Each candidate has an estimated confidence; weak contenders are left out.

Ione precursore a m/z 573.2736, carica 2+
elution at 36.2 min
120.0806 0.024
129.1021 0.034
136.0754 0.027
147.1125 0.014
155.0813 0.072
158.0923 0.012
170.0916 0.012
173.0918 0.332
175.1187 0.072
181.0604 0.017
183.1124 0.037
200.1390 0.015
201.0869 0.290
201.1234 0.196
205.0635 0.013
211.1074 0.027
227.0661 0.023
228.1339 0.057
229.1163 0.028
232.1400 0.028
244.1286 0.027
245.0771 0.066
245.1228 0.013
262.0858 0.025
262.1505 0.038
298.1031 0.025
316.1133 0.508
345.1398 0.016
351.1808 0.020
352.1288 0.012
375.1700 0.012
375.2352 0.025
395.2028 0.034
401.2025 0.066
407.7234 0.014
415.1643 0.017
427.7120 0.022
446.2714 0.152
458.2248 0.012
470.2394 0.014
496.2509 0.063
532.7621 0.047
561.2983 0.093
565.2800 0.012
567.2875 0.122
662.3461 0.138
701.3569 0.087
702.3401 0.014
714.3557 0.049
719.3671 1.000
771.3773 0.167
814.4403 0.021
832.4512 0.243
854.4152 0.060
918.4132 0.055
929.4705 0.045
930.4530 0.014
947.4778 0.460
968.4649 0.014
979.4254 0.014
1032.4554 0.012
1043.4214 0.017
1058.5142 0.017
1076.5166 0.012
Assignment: LNM(+15.99)GFATYGR 99%
Mods: oxidation on M3
Calculated monoisotopic mass: 1144.5335 Da
Precursor mass error: -0.8 ppm
Explained intensity: 16%
Measured neutral mass: 1144.533 Da
Residues the ladder does not order: none
Fragment assignments:
- 120.0806: imm F
- 136.0754: imm Y
- 158.0923: y1-NH3
- 175.1187: y1
- 200.1390: a2
- 211.1074: b2-NH3
- 228.1339: b2
- 232.1400: y2
- 375.1700: b3
- 395.2028: y3
- 415.1643: b4-NH3
- 496.2509: y4
- 567.2875: y5
- 714.3557: y6
- 771.3773: y7
- 854.4152: y8-CH4SO
- 918.4132: y8
- 1032.4554: y9

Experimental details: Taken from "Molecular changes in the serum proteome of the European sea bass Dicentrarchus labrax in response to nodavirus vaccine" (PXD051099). The origin of the sample is Dicentrarchus labrax. Experimental condition: material: blood serum. Peptides were produced with trypsin as the protease. Instrument for these spectra: Orbitrap Exploris 480.